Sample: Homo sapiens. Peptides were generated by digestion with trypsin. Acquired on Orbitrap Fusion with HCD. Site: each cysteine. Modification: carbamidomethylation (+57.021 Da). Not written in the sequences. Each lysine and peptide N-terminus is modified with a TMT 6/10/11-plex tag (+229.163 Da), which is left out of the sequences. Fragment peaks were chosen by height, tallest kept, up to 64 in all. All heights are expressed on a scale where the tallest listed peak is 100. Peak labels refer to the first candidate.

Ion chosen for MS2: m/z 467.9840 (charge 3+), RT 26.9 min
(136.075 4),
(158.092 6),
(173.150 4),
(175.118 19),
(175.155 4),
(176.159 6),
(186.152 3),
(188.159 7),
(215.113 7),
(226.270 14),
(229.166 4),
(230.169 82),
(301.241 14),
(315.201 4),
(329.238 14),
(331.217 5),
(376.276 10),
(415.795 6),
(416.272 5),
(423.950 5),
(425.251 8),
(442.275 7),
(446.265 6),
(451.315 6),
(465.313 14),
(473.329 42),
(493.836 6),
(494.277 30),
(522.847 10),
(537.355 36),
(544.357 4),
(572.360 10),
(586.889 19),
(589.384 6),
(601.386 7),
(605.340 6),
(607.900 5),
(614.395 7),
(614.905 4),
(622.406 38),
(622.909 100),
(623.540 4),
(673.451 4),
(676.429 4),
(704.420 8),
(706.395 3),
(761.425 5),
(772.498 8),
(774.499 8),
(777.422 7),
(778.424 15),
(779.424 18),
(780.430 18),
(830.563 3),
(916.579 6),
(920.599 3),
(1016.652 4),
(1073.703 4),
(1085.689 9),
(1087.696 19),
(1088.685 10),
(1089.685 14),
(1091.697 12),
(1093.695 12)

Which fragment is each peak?
376.276 → y1 +K
473.329 → y2 +P
415.795 → y3²⁺ +K
493.836 → y5²⁺ +GV
1073.703 → y6 +S
537.355 → y6²⁺
329.238 → b1 +V
416.272 → b2 +S
572.360 → b4 +GV
465.313 → b5²⁺ +K
301.241 → a1
601.386 → int. SGVK
230.169 → intact tag

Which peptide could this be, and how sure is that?
#1 VSGVKPK (prob. 0.95)

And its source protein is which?
Tyrosyl-DNA phosphodiesterase 1 (TDP1, Q9NUW8), residues 171 to 177.

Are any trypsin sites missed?
There are none.